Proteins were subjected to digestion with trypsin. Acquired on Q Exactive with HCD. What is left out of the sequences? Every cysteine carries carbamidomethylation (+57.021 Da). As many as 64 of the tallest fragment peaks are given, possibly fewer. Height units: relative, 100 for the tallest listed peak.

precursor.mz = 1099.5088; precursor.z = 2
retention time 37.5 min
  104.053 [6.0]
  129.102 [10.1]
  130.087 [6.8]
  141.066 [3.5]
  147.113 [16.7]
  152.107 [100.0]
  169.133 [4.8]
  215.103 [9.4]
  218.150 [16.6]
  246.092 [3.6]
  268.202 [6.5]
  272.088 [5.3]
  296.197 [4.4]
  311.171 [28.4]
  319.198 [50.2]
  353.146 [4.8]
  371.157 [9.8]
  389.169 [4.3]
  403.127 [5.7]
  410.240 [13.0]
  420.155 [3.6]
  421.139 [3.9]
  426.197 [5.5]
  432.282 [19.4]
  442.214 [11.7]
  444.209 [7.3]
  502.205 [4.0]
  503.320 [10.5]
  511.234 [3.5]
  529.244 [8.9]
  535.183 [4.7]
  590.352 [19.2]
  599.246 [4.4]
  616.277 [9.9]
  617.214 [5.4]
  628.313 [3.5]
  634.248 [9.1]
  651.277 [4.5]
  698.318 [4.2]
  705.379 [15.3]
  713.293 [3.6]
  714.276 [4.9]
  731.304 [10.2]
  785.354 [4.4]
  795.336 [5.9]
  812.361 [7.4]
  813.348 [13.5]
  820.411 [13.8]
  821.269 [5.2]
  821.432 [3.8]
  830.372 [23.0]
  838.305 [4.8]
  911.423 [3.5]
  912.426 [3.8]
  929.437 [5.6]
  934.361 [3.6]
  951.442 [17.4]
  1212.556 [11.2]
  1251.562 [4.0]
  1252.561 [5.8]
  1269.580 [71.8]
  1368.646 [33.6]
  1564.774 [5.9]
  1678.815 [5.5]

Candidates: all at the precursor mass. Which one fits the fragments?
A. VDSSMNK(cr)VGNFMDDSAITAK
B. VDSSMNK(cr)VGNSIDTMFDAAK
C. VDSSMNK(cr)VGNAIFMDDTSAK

Answer: A (VDSSMNK(cr)VGNFMDDSAITAK).

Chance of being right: 99%
Peak labels: 104.053: Imm-M, 129.102: y1-H2O, 130.087: y1-NH3, 147.113: y1, 215.103: b2, 218.150: y2, 246.092: int. MN, 268.202: int. K(cr)V-CO, 296.197: int. K(cr)V, 311.171: int. NK(cr), 319.198: y3, 371.157: b4-H2O, 389.169: b4, 410.240: int. NK(cr)V, 420.155: int. SSMN, 421.139: int. DSSM, 432.282: y4, 442.214: int. MNK(cr), 503.320: y5, 529.244: int. SMNK(cr), 590.352: y6, 634.248: b6, 705.379: y7, 812.361: b7-H2O, 813.348: b7-NH3, 820.411: y8, 830.372: b7, 911.423: b8-H2O, 912.426: b8-H2O+i, 929.437: b8, 951.442: y9, 1212.556: y11, 1251.562: y12-H2O, 1252.561: y12-NH3, 1269.580: y12, 1368.646: y13, 1564.774: y14, 1678.815: y15